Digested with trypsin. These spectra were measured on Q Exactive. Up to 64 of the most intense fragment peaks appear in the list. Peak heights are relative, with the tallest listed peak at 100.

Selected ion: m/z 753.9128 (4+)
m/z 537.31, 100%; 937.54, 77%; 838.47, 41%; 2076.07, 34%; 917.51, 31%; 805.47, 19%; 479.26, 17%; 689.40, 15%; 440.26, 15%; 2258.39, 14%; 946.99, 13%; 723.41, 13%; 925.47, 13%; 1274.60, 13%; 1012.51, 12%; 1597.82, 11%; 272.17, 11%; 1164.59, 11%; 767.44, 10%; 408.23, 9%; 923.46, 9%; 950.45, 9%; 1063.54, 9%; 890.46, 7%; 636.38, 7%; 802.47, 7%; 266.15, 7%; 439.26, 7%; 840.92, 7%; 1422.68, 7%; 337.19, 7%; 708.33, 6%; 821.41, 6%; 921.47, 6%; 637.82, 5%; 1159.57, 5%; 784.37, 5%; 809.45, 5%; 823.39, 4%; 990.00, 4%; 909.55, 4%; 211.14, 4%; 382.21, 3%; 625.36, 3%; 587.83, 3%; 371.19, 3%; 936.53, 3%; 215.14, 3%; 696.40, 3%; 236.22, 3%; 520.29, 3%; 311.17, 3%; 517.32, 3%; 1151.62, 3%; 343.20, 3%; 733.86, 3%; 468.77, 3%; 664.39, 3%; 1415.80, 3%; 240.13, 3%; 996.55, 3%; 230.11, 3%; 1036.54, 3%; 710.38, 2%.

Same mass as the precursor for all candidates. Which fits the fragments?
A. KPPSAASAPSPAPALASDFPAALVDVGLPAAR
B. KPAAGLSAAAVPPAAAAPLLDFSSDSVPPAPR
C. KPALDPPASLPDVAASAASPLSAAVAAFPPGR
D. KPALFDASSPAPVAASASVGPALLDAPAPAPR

Candidate B. b and y ions matched to peaks: 2 for A, 19 for B, 0 for C and 3 for D.

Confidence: 99%
Fragment annotation:
272.17: y2
343.20: y3
440.26: y4
537.31: y5
636.38: y6
723.41: y7
925.47: y9
1012.51: y10
1159.57: y11
1274.60: y12
1597.82: y15
990.00: y20++
2076.07: y21
625.36: b7
696.40: b8
767.44: b9
838.47: b10
937.54: b11
1415.80: b17
520.29: y5-NH3
821.41: y8-NH3
408.23: b5-NH3
909.55: a11
211.14: internal-PL
230.11: internal-SAA
240.13: internal-PAA
266.15: internal-PPA
311.17: internal-PAAA
337.19: internal-PPAA
382.21: internal-PAAAA
439.26: internal-PLLD
479.26: internal-PPAAAA